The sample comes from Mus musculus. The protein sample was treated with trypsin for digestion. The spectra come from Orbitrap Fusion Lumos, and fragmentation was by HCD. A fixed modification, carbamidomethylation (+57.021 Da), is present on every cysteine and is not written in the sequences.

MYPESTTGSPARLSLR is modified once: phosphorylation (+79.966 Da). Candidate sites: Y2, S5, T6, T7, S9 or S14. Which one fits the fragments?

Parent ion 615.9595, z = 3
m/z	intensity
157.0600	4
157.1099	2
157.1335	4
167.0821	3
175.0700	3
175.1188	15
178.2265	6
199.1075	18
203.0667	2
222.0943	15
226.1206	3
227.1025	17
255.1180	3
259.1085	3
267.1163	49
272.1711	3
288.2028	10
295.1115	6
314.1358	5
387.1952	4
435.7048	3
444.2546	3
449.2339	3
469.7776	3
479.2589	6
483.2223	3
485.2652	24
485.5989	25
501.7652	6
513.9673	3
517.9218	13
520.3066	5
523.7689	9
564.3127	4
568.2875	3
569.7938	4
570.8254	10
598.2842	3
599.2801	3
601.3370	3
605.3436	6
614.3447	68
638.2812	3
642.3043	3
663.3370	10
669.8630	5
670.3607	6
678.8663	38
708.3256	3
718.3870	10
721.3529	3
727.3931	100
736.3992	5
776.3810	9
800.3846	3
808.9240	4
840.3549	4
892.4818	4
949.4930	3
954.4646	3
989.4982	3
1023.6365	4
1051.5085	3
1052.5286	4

The site of modification is S14; the peptide is MYPESTTGSPARLS[Phospho]LR. With the modification on S14 there is a fit to y4 at 568.2875 and y7 at 892.4818; with it on S9 there is not. S14 accounts for y4 at 568.2875 and y7 at 892.4818, which T7 cannot do. A modification at S14 accounts for y4 at 568.2875 and y7 at 892.4818, whereas one at T6 does not.

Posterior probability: 90%
Other contenders: MYPESTTGS[Phospho]PARLSLR 5%
Interpreted peaks, taking the likeliest candidate: 727.3931 -> y14-H3PO4²⁺, 614.3447 -> y12-H3PO4²⁺, 267.1163 -> a2, 678.8663 -> y13-H3PO4²⁺, 199.1075 -> internal PE-CO, 227.1025 -> internal PE, 175.1188 -> y1, 517.9218 -> y14³⁺, 288.2028 -> y2, 570.8254 -> y11-H3PO4²⁺, 663.3370 -> y12²⁺, 776.3810 -> y14²⁺, 295.1115 -> b2, 520.3066 -> y10-H3PO4²⁺, 314.1358 -> internal PES, 808.9240 -> y15-H3PO4²⁺, 892.4818 -> y7, 469.7776 -> y9-H3PO4²⁺, 568.2875 -> y4, 157.1099 -> y1-H2O